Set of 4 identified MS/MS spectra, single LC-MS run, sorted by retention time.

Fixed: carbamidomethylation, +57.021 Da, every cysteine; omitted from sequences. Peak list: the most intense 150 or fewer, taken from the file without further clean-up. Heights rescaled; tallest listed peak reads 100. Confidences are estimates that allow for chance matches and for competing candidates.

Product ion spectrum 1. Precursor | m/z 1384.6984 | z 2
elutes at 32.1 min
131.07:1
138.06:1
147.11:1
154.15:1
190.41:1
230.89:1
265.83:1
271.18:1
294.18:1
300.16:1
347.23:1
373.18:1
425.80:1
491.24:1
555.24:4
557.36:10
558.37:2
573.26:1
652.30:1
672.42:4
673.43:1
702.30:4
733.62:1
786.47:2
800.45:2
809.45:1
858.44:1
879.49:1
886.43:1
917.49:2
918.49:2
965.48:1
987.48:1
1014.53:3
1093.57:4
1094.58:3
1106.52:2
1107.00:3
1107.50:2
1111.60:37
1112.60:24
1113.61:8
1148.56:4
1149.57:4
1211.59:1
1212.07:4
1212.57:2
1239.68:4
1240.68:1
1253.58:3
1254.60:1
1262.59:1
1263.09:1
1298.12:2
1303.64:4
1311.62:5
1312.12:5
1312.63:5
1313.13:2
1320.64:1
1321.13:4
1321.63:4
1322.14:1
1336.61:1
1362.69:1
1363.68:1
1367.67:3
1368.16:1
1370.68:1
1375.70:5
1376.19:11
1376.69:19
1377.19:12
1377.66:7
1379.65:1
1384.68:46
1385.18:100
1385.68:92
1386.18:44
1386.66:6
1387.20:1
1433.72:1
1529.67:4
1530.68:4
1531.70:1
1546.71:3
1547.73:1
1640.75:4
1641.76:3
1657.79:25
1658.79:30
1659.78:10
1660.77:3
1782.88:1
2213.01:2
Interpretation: RSEAEEAITSFNGHKPPGSSEPITVK
ID confidence: 0.90
Monoisotopic mass: 2767.3777 Da
Bond coverage: 12 of 25
Species: Homo sapiens
Ion assignments: 147.11: y1 | 347.23: y3 | 557.36: y5 | 917.49: y9 | 1014.53: y10 | 1111.60: y11 | 1239.68: y12 | 373.18: b3 | 573.26: b5 | 702.30: b6 | 886.43: b8 | 987.48: b9 | 1529.67: b14 | 1657.79: b15 | 1106.52: b21^2+ | 1211.59: b23^2+ | 1311.62: b25^2+ | 1093.57: y11-H2O | 1298.12: y25-NH3^2+ | 1640.75: b15-NH3 | 1253.58: b24-NH3^2+ | 1375.70: parent-H2O^2+ | 1376.19: parent-NH3^2+ | 555.24: internal PPGSSE | 558.37: y5 isotope | 918.49: y9 isotope | 1094.58: y11-H2O isotope | 1112.60: y11 isotope | 1113.61: y11 2nd isotope | 1240.68: y12 isotope | 1312.12: b25^2+ isotope | 1312.63: b25^2+ 2nd isotope | 1313.13: b25^2+ 3rd isotope | 1376.69: parent-NH3^2+ isotope | 1377.19: parent-NH3^2+ 2nd isotope | 1530.68: b14 isotope | 1531.70: b14 2nd isotope | 1641.76: b15-NH3 isotope | 1658.79: b15 isotope | 1659.78: b15 2nd isotope

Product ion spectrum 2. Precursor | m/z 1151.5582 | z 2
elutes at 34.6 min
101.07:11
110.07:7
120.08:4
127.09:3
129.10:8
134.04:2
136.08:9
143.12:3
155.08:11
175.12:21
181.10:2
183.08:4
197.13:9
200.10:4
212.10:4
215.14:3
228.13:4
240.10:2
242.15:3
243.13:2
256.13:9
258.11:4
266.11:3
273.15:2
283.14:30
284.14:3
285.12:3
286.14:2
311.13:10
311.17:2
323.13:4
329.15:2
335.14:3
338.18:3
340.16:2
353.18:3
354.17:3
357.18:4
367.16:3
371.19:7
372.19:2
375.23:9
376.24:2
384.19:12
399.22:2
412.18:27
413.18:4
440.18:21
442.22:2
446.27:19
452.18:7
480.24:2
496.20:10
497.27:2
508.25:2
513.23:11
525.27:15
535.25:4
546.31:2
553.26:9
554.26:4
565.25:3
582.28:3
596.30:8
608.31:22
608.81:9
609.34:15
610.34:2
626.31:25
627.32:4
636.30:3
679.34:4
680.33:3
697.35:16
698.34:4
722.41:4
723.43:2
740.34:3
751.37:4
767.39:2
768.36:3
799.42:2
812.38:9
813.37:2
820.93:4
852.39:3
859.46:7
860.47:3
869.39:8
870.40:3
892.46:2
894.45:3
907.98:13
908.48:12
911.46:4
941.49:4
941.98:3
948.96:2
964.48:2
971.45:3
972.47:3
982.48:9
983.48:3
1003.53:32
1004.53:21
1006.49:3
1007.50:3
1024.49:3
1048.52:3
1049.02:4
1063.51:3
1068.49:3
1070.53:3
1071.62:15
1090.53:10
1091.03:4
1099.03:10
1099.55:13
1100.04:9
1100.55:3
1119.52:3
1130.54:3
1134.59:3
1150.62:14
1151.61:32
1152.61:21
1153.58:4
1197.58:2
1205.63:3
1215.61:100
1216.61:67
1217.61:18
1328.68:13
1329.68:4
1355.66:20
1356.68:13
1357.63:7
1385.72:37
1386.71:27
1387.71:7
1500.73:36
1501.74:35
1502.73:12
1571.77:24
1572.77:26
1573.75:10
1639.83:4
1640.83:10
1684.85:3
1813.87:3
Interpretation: [+42.0106]-M[+15.9949]TAQELANGIPDSGHLYASIR
ID confidence: 0.99
Monoisotopic mass: 2301.1059 Da
Bond coverage: 10 of 20
Species: Homo sapiens
Ion assignments: 175.12: y1 | 375.23: y3 | 446.27: y4 | 609.34: y5 | 722.41: y6 | 859.46: y7 | 1003.53: y9 | 1215.61: y11 | 608.31: y11^2+ | 1328.68: y12 | 1385.72: y13 | 1197.58: y11-H2O | 1048.52: y20-NH3^2+ | 311.13: internal AQE-H2O | 329.15: internal AQE | 353.18: internal QEL-H2O | 371.19: internal QEL | 101.07: imm Q | 110.07: imm H | 136.08: imm Y | 376.24: y3 isotope | 608.81: y11^2+ isotope | 610.34: y5 isotope | 860.47: y7 isotope | 1004.53: y9 isotope | 1049.02: y20-NH3^2+ isotope | 1216.61: y11 isotope | 1217.61: y11 2nd isotope | 1329.68: y12 isotope | 1386.71: y13 isotope | 1387.71: y13 2nd isotope

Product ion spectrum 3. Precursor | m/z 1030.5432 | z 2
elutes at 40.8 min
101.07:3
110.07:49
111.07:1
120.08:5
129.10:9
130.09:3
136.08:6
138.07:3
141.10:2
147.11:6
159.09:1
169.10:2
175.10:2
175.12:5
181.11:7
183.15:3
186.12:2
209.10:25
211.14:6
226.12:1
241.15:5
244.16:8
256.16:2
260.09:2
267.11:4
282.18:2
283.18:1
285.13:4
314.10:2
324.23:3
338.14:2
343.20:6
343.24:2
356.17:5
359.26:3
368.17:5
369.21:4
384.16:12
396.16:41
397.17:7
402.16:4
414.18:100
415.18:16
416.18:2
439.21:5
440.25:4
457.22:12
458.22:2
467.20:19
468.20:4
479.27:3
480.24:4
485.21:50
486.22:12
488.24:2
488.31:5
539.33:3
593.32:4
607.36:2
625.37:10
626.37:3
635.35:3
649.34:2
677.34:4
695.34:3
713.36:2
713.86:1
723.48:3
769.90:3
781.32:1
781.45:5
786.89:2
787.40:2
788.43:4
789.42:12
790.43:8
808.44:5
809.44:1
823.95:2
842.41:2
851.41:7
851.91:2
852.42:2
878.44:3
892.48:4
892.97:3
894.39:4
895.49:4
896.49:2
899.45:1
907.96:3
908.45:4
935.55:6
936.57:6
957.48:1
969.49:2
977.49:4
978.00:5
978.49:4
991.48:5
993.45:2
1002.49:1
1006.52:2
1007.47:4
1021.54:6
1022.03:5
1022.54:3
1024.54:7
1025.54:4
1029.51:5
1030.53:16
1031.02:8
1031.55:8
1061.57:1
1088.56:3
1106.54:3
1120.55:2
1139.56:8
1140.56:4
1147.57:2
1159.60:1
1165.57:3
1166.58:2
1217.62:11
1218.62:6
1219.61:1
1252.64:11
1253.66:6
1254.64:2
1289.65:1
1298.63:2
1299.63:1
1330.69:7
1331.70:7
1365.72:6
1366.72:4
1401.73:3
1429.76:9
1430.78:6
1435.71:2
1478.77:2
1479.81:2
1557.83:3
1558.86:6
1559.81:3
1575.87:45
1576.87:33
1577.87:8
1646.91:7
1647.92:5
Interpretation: EFHAPLIIDENGVHELVK
ID confidence: 0.99
Monoisotopic mass: 2059.0738 Da
Bond coverage: 14 of 17
Species: Homo sapiens
Ion assignments: 147.11: y1 | 359.26: y3 | 488.31: y4 | 625.37: y5 | 781.45: y7 | 895.49: y8 | 1024.54: y9 | 1139.56: y10 | 1252.64: y11 | 1365.72: y12 | 1575.87: y14 | 788.43: y14^2+ | 1646.91: y15 | 823.95: y15^2+ | 892.48: y16^2+ | 414.18: b3 | 485.21: b4 | 695.34: b6 | 808.44: b7 | 1165.57: b10 | 1435.71: b13 | 786.89: b14^2+ | 851.41: b15^2+ | 907.96: b16^2+ | 957.48: b17^2+ | 129.10: y1-H2O | 130.09: y1-NH3 | 607.36: y5-H2O | 1006.52: y9-H2O | 1557.83: y14-H2O | 1558.86: y14-NH3 | 396.16: b3-H2O | 467.20: b4-H2O | 677.34: b6-H2O | 1147.57: b10-H2O | 842.41: b15-H2O^2+ | 899.45: b16-NH3^2+ | 457.22: a4 | 1021.54: parent-H2O^2+ | 1030.53: parent^2+ | 141.10: internal AP-CO | 169.10: internal AP | 181.11: internal HA-CO | 183.15: internal PL-CO | 209.10: internal HA | 211.14: internal PL | 267.11: internal HE | 282.18: internal APL | 285.13: internal FH | 324.23: internal PLI | 356.17: internal FHA | 110.07: imm H | 120.08: imm F | 111.07: imm H isotope | 397.17: b3-H2O isotope | 415.18: b3 isotope | 416.18: b3 2nd isotope | 458.22: a4 isotope | 468.20: b4-H2O isotope | 486.22: b4 isotope | 626.37: y5 isotope | 787.40: b14^2+ isotope | 809.44: b7 isotope | 851.91: b15^2+ isotope | 852.42: b15^2+ 2nd isotope | 892.97: y16^2+ isotope | 1140.56: y10 isotope | 1166.58: b10 isotope | 1366.72: y12 isotope | 1576.87: y14 isotope | 1577.87: y14 2nd isotope | 1647.92: y15 isotope

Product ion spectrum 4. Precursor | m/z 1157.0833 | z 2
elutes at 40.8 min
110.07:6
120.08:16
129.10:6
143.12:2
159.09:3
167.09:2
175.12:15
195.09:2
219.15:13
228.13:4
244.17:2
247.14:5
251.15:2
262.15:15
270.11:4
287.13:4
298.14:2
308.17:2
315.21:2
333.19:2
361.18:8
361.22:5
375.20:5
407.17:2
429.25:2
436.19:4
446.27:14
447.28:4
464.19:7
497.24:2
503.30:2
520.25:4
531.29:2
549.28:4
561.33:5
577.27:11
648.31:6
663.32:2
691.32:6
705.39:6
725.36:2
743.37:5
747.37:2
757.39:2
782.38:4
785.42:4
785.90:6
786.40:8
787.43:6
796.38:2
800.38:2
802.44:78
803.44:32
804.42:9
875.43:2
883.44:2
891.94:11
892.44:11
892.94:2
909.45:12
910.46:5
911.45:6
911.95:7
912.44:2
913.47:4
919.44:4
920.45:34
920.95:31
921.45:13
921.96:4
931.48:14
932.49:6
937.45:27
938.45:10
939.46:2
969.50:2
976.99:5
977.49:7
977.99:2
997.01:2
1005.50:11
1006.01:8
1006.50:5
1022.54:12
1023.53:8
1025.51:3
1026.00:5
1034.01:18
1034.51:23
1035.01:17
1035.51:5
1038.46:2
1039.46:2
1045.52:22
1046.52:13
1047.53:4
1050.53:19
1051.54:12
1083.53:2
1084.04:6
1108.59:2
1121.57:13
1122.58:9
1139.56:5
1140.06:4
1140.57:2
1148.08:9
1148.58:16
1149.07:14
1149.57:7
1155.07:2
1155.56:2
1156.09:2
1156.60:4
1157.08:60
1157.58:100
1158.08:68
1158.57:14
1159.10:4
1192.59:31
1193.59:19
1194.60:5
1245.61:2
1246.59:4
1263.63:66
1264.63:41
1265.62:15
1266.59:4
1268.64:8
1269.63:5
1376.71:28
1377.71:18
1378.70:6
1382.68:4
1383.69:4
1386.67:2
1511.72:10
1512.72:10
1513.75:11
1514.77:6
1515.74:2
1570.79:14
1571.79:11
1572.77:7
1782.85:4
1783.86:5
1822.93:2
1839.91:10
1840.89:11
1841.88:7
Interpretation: FVGGIGPDGHIAFNEPGSSLVSR
ID confidence: 0.99
Monoisotopic mass: 2312.1549 Da
Bond coverage: 20 of 22
Ion assignments: 175.12: y1 | 262.15: y2 | 361.22: y3 | 561.33: y5 | 705.39: y7 | 802.44: y8 | 931.48: y9 | 1045.52: y10 | 1192.59: y11 | 1263.63: y12 | 1376.71: y13 | 1513.75: y14 | 757.39: y14^2+ | 1570.79: y15 | 785.90: y15^2+ | 1782.85: y17 | 891.94: y17^2+ | 1839.91: y18 | 1005.50: y20^2+ | 1034.01: y21^2+ | 1083.53: y22^2+ | 247.14: b2 | 361.18: b4 | 531.29: b6 | 743.37: b8 | 800.38: b9 | 937.45: b10 | 1050.53: b11 | 1121.57: b12 | 1268.64: b13 | 1382.68: b14 | 1511.72: b15 | 920.45: b19^2+ | 976.99: b20^2+ | 785.42: y8-NH3 | 913.47: y9-H2O | 1245.61: y12-H2O | 1246.59: y12-NH3 | 911.45: y18-H2O^2+ | 997.01: y20-NH3^2+ | 1025.51: y21-NH3^2+ | 725.36: b8-H2O | 782.38: b9-H2O | 919.44: b10-H2O | 747.37: b15-H2O^2+ | 796.38: b16-NH3^2+ | 219.15: a2 | 333.19: a4 | 909.45: a10 | 1022.54: a11 | 1148.08: parent-H2O^2+ | 1148.58: parent-NH3^2+ | 1157.08: parent^2+ | 167.09: internal GH-CO | 195.09: internal GH | 228.13: internal GGI | 251.15: internal HI | 270.11: internal GPD | 308.17: internal GHI | 407.17: internal PDGH | 520.25: internal PDGHI | 110.07: imm H | 120.08: imm F | 786.40: y15^2+ isotope | 803.44: y8 isotope | 892.44: y17^2+ isotope | 892.94: y17^2+ 2nd isotope | 910.46: a10 isotope | 911.95: y18-H2O^2+ isotope | 920.95: b19^2+ isotope | 921.45: b19^2+ 2nd isotope | 921.96: b19^2+ 3rd isotope | 932.49: y9 isotope | 938.45: b10 isotope | 939.46: b10 2nd isotope | 977.49: b20^2+ isotope | 977.99: b20^2+ 2nd isotope | 1006.01: y20^2+ isotope | 1006.50: y20^2+ 2nd isotope | 1034.51: y21^2+ isotope | 1035.01: y21^2+ 2nd isotope | 1035.51: y21^2+ 3rd isotope | 1046.52: y10 isotope | 1047.53: y10 2nd isotope | 1051.54: b11 isotope | 1084.04: y22^2+ isotope | 1122.58: b12 isotope | 1149.07: parent-NH3^2+ isotope | 1149.57: parent-NH3^2+ 2nd isotope | 1157.58: parent^2+ isotope | 1158.08: parent^2+ 2nd isotope | 1193.59: y11 isotope | 1194.60: y11 2nd isotope | 1264.63: y12 isotope | 1377.71: y13 isotope | 1378.70: y13 2nd isotope | 1383.69: b14 isotope | 1512.72: b15 isotope | 1571.79: y15 isotope | 1783.86: y17 isotope

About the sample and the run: The sample under study is from Homo sapiens. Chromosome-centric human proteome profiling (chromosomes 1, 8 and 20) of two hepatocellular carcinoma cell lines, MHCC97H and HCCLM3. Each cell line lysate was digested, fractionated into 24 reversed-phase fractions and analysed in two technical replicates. Fragmented by HCD.